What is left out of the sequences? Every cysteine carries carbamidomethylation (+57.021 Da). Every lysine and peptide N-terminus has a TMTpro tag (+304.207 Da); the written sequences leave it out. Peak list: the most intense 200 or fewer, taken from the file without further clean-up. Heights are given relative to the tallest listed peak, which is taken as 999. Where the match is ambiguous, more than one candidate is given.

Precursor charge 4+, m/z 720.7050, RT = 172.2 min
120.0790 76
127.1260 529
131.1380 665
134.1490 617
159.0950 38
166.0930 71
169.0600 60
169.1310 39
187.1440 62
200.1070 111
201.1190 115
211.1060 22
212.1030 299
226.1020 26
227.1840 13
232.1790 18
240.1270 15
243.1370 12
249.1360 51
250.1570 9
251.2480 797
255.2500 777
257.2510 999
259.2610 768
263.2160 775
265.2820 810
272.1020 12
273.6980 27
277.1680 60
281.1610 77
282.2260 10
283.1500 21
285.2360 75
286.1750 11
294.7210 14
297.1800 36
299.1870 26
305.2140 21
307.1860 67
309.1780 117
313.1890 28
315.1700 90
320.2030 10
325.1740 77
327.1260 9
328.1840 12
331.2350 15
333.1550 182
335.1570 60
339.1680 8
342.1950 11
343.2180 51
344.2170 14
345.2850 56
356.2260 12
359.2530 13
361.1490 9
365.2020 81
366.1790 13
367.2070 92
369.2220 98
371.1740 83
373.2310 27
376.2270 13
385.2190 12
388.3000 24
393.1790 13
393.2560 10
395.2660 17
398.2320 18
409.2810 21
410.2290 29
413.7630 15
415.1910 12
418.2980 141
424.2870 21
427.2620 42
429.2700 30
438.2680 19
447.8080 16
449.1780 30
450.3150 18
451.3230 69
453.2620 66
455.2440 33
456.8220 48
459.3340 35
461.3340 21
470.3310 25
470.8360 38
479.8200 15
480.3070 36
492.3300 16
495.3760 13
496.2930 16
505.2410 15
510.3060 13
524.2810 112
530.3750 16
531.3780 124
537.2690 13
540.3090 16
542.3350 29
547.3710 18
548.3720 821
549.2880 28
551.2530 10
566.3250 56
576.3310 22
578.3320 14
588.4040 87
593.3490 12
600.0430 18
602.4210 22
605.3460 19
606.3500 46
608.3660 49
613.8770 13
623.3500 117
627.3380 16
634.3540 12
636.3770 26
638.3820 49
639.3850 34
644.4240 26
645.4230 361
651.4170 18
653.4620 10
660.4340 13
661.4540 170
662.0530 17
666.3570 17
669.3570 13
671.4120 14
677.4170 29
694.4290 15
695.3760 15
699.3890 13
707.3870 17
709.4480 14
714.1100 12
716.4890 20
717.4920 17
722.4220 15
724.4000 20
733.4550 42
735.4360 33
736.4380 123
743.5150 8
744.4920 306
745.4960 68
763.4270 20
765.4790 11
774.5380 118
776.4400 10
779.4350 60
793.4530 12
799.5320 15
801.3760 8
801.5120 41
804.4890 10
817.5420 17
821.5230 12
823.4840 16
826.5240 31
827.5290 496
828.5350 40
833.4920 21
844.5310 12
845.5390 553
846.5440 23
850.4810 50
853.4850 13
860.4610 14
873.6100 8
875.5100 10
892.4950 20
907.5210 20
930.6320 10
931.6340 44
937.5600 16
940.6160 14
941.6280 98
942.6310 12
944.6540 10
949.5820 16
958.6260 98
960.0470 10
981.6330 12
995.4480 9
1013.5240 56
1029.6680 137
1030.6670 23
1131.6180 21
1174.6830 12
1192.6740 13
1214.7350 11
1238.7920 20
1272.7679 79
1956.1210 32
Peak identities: y1+ +K = 451.3230; y2+ +P = 548.3720; y3+ +L = 661.4540; y3++ = 331.2350; y4+ +L = 774.5380; y5+ +V = 873.6100; y6+ +A = 944.6540; b1+ +L = 418.2980; b2+ +L = 531.3780; b3+ +G = 588.4040; b4+ +G = 645.4230; b5+ +V = 744.4920; b6+ +T = 845.5390; b7+ +I = 958.6260; b8+ +A = 1029.6680; b10+ +QG = 1214.7350; y3-NH3+ = 644.4240; b6-H2O+ = 827.5290; b7-H2O+ = 940.6160; a6+ = 817.5420; a7+ = 930.6320; int. TIA = 286.1750; int. IAQ = 313.1890; int. LPNI = 438.2680; int. PNIQA = 524.2810; int. PNIQAV = 623.3500; whole tag = 305.2140; reporter = 127.1260; reporter = 131.1380; reporter = 134.1490; b5+ isotope = 745.4960; b6-H2O+ isotope = 828.5350; b6+ isotope = 846.5440; b8+ isotope = 1030.6670
Leading candidate: LLGGVTIAQGGVLPNIQAVLLPK 0.99
Precursor mass error: +1.4 ppm
Matched intensity: 37%
Bond coverage: 15 of 22
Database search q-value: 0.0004
Observed mass: 2878.791 Da
Order not fixed by the main ion series: Q9-G10, G11-Q17

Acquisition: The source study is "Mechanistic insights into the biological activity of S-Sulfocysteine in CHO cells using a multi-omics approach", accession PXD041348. The sample was prepared from Cricetulus griseus. The sample: run type: fraction series; strain: CHO-K1 GS; material: cells; extract: tryptic peptides, high pH reversed-phase fraction; fraction: fraction 1. The proteins underwent trypsin digestion. Spectra were acquired on timsTOF Pro.